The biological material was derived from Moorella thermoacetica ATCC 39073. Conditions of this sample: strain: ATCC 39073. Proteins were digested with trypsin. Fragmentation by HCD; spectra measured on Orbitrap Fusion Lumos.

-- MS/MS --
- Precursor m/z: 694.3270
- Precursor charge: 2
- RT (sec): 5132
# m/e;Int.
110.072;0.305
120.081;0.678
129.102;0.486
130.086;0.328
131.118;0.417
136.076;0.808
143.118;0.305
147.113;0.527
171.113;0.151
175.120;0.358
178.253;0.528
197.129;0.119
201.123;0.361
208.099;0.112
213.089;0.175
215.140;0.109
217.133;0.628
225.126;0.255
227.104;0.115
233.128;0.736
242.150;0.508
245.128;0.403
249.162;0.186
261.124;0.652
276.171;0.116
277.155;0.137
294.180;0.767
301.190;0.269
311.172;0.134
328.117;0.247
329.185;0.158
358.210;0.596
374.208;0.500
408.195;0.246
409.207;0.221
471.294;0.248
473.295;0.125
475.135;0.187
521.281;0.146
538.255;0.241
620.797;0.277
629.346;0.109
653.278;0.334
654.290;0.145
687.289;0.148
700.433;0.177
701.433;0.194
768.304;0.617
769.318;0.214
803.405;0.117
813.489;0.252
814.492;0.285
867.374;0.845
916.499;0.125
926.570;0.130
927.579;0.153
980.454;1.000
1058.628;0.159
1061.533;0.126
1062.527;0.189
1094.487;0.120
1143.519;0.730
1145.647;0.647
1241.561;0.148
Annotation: [(120.081, "imm F"), (129.102, "y1-H2O"), (130.086, "y1-NH3"), (136.076, "imm Y"), (147.113, "y1"), (217.133, "a2"), (233.128, "internal PY-CO"), (245.128, "b2"), (261.124, "internal PY"), (276.171, "y2-H2O"), (277.155, "y2-NH3"), (294.180, "y2"), (374.208, "internal PYL"), (408.195, "b3"), (409.207, "y3"), (475.135, "internal DDED"), (521.281, "b4"), (538.255, "y4"), (620.797, "y10^2"), (653.278, "y5"), (768.304, "y6"), (867.374, "y7"), (980.454, "y8"), (1094.487, "b9"), (1143.519, "y9"), (1241.561, "b10")]
Potential peptides:
* FPYLVDDEDFK 99%
Modified residues: none | Chemical formula: C66H90N12O21 | Share of listed intensity explained: 57% | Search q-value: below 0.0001 | Measured neutral mass: 1386.639 Da | Residues whose order the peaks leave open: none
Probably mixed in: LQSMLTQILGPGK (2+), giving b2 242.150, b3 329.185, y4 358.210, y5 471.294, y8 813.489, y9 926.570